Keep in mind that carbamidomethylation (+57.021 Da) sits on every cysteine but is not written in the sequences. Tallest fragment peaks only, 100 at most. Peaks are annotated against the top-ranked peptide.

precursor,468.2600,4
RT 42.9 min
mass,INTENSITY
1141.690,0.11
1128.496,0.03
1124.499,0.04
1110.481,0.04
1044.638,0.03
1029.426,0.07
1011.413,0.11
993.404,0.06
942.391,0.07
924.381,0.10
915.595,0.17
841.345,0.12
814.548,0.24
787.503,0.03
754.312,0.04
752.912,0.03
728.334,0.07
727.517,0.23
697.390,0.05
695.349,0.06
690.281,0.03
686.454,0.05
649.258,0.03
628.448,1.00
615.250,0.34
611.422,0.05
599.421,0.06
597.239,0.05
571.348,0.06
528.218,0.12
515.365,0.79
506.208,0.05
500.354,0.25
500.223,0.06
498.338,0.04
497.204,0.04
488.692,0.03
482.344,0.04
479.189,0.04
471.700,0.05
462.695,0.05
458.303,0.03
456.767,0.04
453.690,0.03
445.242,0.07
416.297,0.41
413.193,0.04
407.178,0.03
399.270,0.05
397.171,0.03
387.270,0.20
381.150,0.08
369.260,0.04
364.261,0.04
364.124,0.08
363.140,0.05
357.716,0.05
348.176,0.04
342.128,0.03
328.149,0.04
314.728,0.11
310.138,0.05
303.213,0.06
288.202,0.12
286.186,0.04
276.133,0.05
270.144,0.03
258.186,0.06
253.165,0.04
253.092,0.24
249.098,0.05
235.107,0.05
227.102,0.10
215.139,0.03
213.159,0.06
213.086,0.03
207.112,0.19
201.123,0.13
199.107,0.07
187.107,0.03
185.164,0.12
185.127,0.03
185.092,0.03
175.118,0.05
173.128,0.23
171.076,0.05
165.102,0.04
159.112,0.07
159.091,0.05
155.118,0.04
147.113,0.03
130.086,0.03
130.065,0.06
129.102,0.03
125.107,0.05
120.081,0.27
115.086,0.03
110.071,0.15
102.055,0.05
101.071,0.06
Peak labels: {"y1": 147.11, "y2": 303.21, "y3": 416.30, "y4": 515.37, "y4^2": 258.19, "y5": 628.45, "y5^2": 314.73, "y6": 727.52, "y6^2": 364.26, "y7": 814.55, "y8": 915.60, "y8^2": 458.30, "y9": 1044.64, "y10": 1141.69, "y10^2": 571.35, "y12^2": 697.39, "b2": 201.12, "b6": 728.33, "b7^2": 413.19, "y1-H2O": 129.10, "y1-NH3": 130.09, "y2-NH3": 286.19, "y3-NH3": 399.27, "y4-NH3": 498.34, "y5-NH3": 611.42, "y13-NH3^2": 752.91, "b10-H2O": 1124.50, "a2": 173.13, "int SV-CO": 159.11, "int DP-CO": 185.09, "int VL-CO": 185.16, "int SV": 187.11, "int PE-CO": 199.11, "int SF-CO": 207.11, "int DP": 213.09, "int VL": 213.16, "int PE": 227.10, "int SF": 235.11, "int HD": 253.09, "int FQ": 276.13, "int PET-H2O": 310.14, "int PET": 328.15, "int DPE": 342.13, "int VLR": 369.26, "int QHD": 381.15, "int HDPE": 479.19, "int LVLR": 482.34, "int SFQH": 500.22, "int FQHD": 528.22, "immonium Q": 101.07, "immonium E": 102.06, "immonium H": 110.07, "immonium F": 120.08}
Shortlist:
1. LSFQHDPETSVLVLRK selected as M+1	very likely, 90%
PTMs: none
Elemental formula: C84H137N23O25
Intensity explained: 67%
Protein's organism: Homo sapiens
Precursor neutral mass: 1869.011 Da (M+1 peak)
Stretches of unproven order: L1-S2, F3-Q4, H5-D6

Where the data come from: The sample is from Homo sapiens. Conditions of this sample: strain: HEK293; material: cells; extract: total proteome; method: SILAC labelling; fraction: 07. Digestion was done with trypsin. MS2 fragmentation method: HCD.